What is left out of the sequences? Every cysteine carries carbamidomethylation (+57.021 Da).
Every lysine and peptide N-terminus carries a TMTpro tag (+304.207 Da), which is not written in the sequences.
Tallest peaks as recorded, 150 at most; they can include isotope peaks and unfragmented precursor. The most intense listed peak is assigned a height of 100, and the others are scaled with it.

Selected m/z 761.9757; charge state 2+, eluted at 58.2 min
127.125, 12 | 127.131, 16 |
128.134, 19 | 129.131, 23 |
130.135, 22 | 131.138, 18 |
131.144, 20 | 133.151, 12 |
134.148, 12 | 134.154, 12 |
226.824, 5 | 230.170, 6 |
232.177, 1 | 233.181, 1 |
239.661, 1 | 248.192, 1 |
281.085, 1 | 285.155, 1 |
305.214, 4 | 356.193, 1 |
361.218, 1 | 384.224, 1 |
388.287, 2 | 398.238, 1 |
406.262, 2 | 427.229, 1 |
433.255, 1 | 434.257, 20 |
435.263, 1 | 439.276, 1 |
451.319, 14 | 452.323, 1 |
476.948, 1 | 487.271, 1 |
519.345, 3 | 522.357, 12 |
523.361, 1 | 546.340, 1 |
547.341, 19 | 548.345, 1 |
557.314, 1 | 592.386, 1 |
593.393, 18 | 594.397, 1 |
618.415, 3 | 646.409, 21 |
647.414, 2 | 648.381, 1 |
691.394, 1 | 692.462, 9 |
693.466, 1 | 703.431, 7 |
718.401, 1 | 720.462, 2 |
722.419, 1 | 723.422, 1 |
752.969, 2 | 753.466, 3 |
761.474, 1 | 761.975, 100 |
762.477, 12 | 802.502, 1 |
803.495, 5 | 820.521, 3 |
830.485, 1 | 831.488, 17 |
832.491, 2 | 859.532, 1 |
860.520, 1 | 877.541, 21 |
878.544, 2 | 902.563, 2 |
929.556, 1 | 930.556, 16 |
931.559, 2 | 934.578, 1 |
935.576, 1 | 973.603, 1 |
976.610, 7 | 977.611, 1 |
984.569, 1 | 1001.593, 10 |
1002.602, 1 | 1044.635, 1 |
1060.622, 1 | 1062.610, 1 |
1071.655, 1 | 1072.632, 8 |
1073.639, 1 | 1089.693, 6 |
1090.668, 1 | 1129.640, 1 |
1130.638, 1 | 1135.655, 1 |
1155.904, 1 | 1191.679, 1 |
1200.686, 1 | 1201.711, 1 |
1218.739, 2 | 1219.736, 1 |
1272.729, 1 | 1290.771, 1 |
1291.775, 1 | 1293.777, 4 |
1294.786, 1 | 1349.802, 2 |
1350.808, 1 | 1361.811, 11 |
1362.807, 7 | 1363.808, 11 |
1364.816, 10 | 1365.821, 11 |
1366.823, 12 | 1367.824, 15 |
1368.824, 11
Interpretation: ELVGQVAAK (confident, 99%)
Mods: only the fixed ones
Molecular formula: C56[13C]14H121N13[15N]4O19
Mass error: -0.5 ppm
Backbone bonds with an ion: 8 of 8
Protein's organism: Bdellovibrio bacteriovorus
Precursor neutral mass: 1521.937 Da
Order taken from the database: none
Fragment matches: 761.975 = precursor²⁺ | 129.131 = reporter ion | 130.135 = reporter ion | 646.409 = b3 | 877.541 = y6 | 131.144 = reporter ion | 434.257 = b1 | 128.134 = reporter ion | 547.341 = b2 | 593.393 = y3 | 131.138 = reporter ion | 831.488 = b5 | 127.131 = reporter ion | 930.556 = b6 | 451.319 = y1 | 522.357 = y2 | 134.154 = reporter ion | 134.148 = reporter ion | 133.151 = reporter ion | 762.477 = precursor²⁺ isotope | 127.125 = reporter ion | 1001.593 = b7 | 692.462 = y4 | 1072.632 = b8 | 976.610 = y7 | 703.431 = b4 | 1089.693 = y8 | 803.495 = y5-NH3 | 305.214 = tag ion | 618.415 = a3 | 820.521 = y5 | 519.345 = a2 | 753.466 = precursor-NH3²⁺ | 902.563 = a6 | 878.544 = y6 isotope | 752.969 = precursor-H2O²⁺ | 406.262 = a1 | 832.491 = b5 isotope | 931.559 = b6 isotope | 647.414 = b3 isotope | 1002.602 = b7 isotope | 860.520 = y6-NH3 | 594.397 = y3 isotope | 435.263 = b1 isotope | 548.345 = b2 isotope | 1073.639 = b8 isotope | 977.611 = y7 isotope | 285.155 = internal-VGQ | 452.323 = y1 isotope | 693.466 = y4 isotope | 973.603 = a7 | 523.361 = y2 isotope | 439.276 = y6²⁺ | 984.569 = b7-NH3 | 398.238 = internal-LVGQ | 1044.635 = a8 | 356.193 = internal-GQVA | 384.224 = internal-VGQV

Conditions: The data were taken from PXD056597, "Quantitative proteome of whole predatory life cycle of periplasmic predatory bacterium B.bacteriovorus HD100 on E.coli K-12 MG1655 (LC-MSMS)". Sample: Bdellovibrio bacteriovorus HD100. Sample conditions: strain: HD100 and K-12 MG1655; material: cell pellet; genotype: wild type; medium: Ca/HEPES buffer. Protease used: trypsin. The instrument in this experiment was Orbitrap Fusion Lumos.